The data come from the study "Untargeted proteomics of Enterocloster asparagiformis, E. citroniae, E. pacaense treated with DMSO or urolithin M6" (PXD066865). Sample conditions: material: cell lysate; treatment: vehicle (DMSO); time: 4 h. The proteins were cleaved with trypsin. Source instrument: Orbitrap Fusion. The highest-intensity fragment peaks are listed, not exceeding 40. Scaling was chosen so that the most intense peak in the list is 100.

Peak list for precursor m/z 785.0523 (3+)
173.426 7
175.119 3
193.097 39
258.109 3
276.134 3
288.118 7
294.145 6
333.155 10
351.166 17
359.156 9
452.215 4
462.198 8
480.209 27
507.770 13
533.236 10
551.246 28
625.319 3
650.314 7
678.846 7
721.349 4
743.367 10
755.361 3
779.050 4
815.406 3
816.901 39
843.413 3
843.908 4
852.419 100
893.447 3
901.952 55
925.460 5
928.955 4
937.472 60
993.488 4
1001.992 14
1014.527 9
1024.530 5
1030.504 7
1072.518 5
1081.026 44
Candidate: no confident match
Neutral mass: 2352.135 Da